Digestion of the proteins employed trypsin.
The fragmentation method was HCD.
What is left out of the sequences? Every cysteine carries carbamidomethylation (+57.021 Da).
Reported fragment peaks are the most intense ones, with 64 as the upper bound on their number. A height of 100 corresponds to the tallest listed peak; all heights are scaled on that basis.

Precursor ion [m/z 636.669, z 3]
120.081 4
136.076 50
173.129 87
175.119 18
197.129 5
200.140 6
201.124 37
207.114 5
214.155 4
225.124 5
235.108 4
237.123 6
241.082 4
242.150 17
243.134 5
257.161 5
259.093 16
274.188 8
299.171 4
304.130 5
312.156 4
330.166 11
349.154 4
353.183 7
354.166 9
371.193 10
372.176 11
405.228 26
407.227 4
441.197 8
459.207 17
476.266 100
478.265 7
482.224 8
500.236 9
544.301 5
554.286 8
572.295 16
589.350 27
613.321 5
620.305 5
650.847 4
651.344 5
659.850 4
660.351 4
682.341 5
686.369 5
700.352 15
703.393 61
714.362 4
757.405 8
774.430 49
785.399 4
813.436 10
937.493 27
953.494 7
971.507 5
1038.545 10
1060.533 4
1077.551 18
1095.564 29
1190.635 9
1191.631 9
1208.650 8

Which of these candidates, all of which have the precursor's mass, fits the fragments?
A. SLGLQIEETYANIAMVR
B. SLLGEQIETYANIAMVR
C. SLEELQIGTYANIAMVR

The answer is C. Matches (b and y ions) = 11 for A, 11 for B and 18 for C.

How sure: very strong
Marked peaks: 136.076 imm Y, 173.129 a2, 175.119 y1, 201.124 b2, 207.114 int. YA-28, 214.155 int. LQ-28, 225.124 int. LE-18, 235.108 int. YA, 241.082 int. EE-18, 242.150 int. LQ, 243.134 int. LE, 257.161 y2-17, 259.093 int. EE, 274.188 y2, 299.171 int. QIG, 312.156 b3-18, 330.166 b3, 349.154 int. YAN, 353.183 int. ELQ-18, 354.166 int. LEE-18, 371.193 int. ELQ, 372.176 int. LEE, 405.228 y3, 441.197 b4-18, 459.207 b4, 476.266 y4, 500.236 int. EELQ, 544.301 a5, 554.286 b5-18, 572.295 b5, 589.350 y5, 659.850 y12-18(2+), 660.351 y12-18(2+) iso1, 682.341 b6-18, 686.369 y6-17, 700.352 b6, 703.393 y6, 757.405 y7-17, 774.430 y7, 813.436 b7, 937.493 y8, 953.494 b9-18, 971.507 b9, 1038.545 y9, 1077.551 y10-18, 1095.564 y10, 1190.635 y11-18, 1191.631 y11-17, 1208.650 y11